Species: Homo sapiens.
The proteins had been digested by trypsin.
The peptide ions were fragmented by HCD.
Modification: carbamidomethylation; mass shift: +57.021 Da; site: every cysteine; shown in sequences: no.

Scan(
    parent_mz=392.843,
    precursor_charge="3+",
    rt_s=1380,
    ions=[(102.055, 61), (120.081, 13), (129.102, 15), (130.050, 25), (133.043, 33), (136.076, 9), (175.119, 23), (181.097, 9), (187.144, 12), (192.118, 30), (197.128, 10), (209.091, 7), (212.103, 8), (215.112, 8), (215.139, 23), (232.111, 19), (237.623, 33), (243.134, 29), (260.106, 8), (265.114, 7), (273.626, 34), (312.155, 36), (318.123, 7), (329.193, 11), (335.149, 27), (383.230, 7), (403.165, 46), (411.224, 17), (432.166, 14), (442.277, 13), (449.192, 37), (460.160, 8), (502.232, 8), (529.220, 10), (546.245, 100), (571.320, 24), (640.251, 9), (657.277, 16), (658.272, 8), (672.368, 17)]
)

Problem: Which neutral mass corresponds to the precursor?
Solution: The value is 1175.507 Da, the product of (m/z − 1.00728) and 3.

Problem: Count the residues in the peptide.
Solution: 9 amino acid residues.

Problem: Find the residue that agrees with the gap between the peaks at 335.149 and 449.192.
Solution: Here the gap is 114.043, a match for asparagine (N) with its residue mass of 114.043.

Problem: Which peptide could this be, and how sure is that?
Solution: LECVEPNCR
P(correct): 99%
Other possibilities: none found

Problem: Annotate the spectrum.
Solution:
175.119 y1
335.149 y2
449.192 y3
546.245 y4
273.626 y4(2+)
243.134 b2
403.165 b3
502.232 b4
318.123 y2-NH3
432.166 y3-NH3
529.220 y4-NH3
265.114 y4-NH3(2+)
657.277 y5-H2O
215.139 a2
212.103 internal-PN
232.111 internal-CV-CO
260.106 internal-CV
102.055 immonium E
133.043 immonium C(cam)

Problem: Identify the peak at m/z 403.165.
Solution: Peak m/z 403.165 -> b3: the first 3 residues (LEC), charge 1+.

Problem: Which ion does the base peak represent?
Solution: Assignment for m/z 546.245: y4, i.e. the last 4 residues (PNCR), charge 1+.

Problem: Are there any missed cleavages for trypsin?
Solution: None were missed.

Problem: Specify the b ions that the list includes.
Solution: b2, b3 and b4.